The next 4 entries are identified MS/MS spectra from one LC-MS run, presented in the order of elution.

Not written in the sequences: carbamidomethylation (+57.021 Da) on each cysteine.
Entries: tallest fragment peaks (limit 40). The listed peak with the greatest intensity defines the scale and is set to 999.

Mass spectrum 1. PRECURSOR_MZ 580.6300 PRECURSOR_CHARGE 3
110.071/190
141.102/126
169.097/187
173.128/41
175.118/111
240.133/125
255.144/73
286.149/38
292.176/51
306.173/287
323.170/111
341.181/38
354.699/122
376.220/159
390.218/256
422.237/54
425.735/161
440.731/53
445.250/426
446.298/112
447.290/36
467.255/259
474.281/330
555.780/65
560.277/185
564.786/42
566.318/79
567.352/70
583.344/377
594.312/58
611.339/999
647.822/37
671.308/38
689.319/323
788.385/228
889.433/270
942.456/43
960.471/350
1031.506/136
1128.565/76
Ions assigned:
mz,ion
175.118,y1+ +R
445.250,y4+ +AAQ
560.277,y5+ +D
689.319,y6+ +E
788.385,y7+ +V
889.433,y8+ +T
960.471,y9+ +A
1031.506,y10+ +A
1128.565,y11+ +P
564.786,y11++
474.281,b4+
611.339,b5+ +H
306.173,b5++
354.699,b6++ +P
390.218,b7++ +A
425.735,b8++ +A
647.822,b12++
286.149,y2-NH3+
671.308,y6-H2O+
942.456,y9-H2O+
555.780,y11-H2O++
594.312,b5-NH3+
467.255,b9-H2O++
583.344,a5+
141.102,PA-CO internal
169.097,PA internal
240.133,PAA internal
341.181,PAAT internal
110.071,Imm-H
First choice: RGFLHPAATVEDAAQR at M+1 (probable, 90%)
Matched intensity: 88% | Taxon: Homo sapiens

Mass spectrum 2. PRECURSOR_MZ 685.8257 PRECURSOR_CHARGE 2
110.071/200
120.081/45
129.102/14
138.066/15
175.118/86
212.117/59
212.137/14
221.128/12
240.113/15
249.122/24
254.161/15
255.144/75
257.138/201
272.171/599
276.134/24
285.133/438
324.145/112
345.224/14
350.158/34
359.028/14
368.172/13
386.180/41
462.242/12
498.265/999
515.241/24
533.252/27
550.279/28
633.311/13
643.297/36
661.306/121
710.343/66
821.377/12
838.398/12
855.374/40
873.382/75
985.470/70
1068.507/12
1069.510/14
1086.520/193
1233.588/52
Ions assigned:
mz,ion
175.118,y1+ +R
272.171,y2+ +P
498.265,y4+ +PE
710.343,y6+ +PD
838.398,y7+ +Q
985.470,y8+ +F
1086.520,y9+ +T
1233.588,y10+ +F
285.133,b2+ +HF
386.180,b3+ +T
533.252,b4+ +F
661.306,b5+ +Q
873.382,b7+ +PD
254.161,y2-H2O+
255.144,y2-NH3+
821.377,y7-NH3+
1068.507,y9-H2O+
368.172,b3-H2O+
515.241,b4-H2O+
643.297,b5-H2O+
855.374,b7-H2O+
257.138,a2+
633.311,a5+
221.128,FT-CO internal
249.122,FT internal
276.134,FQ internal
110.071,Imm-H
120.081,Imm-F
1069.510,y9-H2O+ isotope
First choice: HFTFQPDPEPR (secure, 99%)
Matched intensity: 91% | Taxon: Homo sapiens

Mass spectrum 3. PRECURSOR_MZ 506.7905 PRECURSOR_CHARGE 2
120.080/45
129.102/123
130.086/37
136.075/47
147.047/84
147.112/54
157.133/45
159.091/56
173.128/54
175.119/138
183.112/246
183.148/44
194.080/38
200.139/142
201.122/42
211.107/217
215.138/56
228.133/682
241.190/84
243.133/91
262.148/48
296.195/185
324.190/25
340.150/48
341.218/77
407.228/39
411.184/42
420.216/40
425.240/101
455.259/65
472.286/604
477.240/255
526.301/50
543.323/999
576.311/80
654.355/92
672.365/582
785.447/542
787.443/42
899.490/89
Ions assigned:
mz,ion
175.119,y1+ +R
262.148,y2+ +S
472.286,y4+ +PI
543.323,y5+ +A
672.365,y6+ +E
785.447,y7+ +L
899.490,y8+ +N
228.133,b2+ +LN
341.218,b3+ +L
455.259,y4-NH3+
526.301,y5-NH3+
654.355,y6-H2O+
211.107,b2-NH3+
324.190,b3-NH3+
200.139,a2+
173.128,IS-CO internal
183.112,IS-H2O internal
201.122,IS internal
215.138,LE-CO internal
243.133,LE internal
First choice: LNLEAPISR (secure, 99%)
Matched intensity: 76% | Taxon: Homo sapiens

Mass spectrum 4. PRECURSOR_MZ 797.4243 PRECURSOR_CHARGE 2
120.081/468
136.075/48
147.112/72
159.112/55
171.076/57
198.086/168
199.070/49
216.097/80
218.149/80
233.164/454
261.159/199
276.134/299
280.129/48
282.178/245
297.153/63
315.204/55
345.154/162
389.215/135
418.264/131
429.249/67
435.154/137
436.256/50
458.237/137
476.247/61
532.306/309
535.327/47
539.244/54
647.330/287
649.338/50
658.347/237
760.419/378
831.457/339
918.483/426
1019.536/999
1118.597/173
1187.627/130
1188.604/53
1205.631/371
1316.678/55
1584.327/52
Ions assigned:
mz,ion
147.112,y1+ +K
218.149,y2+ +A
418.264,y4+ +SL
532.306,y5+ +N
647.330,y6+ +D
760.419,y7+ +L
831.457,y8+ +A
918.483,y9+ +S
1019.536,y10+ +T
1118.597,y11+ +V
1205.631,y12+ +S
261.159,b2+ +LF
389.215,b3+ +Q
476.247,b4+ +S
1187.627,y12-H2O+
1188.604,y12-NH3+
1316.678,y13-NH3+
458.237,b4-H2O+
658.347,b6-H2O+
233.164,a2+
198.086,QS-H2O internal
216.097,QS internal
276.134,FQ internal
120.081,Imm-F
First choice: LFQSVTSALDNSLAK (secure, 99%)
Matched intensity: 83% | Taxon: Homo sapiens

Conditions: The sample originates from Homo sapiens. Fragmentation mode: HCD.